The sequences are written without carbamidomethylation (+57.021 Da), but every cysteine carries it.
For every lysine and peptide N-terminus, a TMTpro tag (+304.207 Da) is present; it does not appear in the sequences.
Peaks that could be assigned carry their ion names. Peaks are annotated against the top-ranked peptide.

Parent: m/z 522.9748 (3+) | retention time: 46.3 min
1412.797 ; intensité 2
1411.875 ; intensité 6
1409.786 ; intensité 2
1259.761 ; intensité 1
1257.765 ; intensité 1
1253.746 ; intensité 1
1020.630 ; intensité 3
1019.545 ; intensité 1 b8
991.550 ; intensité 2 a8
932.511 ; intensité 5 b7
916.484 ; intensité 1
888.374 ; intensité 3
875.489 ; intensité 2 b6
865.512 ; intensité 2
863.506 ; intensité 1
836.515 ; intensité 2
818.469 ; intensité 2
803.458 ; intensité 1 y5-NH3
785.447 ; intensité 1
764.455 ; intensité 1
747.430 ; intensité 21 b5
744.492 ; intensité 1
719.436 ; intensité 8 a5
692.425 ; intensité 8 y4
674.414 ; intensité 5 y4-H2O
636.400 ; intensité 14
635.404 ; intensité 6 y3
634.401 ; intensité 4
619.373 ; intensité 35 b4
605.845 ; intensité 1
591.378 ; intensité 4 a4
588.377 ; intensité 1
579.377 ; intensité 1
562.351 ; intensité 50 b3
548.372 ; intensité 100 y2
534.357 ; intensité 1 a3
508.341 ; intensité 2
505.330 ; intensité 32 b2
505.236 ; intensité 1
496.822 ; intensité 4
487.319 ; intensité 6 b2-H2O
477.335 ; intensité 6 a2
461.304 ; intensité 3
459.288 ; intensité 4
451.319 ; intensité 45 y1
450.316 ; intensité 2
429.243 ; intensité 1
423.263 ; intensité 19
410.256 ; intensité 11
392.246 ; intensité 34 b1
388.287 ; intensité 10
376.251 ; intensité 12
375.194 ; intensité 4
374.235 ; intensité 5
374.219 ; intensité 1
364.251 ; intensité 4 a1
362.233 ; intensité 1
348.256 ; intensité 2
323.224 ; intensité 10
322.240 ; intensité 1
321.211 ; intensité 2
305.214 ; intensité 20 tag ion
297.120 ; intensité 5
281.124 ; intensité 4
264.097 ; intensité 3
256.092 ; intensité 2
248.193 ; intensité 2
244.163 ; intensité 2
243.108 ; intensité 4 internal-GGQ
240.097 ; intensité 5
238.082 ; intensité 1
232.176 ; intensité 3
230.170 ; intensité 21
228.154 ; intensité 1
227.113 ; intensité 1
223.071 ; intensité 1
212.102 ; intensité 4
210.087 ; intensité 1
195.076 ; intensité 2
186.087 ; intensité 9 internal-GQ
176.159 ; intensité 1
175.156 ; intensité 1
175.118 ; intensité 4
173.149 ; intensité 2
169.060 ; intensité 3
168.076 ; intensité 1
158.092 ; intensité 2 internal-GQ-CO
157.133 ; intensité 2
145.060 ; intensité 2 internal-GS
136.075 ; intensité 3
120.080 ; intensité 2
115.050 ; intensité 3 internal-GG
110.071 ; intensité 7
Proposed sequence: SLGGQQGSPK, secure, 99%
Share of listed intensity explained: 64%; Bond coverage: 9 of 9; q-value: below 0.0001; From protein: IQ motif and SEC7 domain-containing protein 1 (Iqsec1, Q8R0S2); Location: 408-417; Protein's organism: Mus musculus

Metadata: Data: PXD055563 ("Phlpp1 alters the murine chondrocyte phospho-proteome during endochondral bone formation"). Origin (species): Mus musculus. Sample conditions: material: chondrocytes; extract: total protein (unenriched); fraction: 09. Enzyme used for proteolysis: trypsin. Spectra from Orbitrap Fusion Lumos.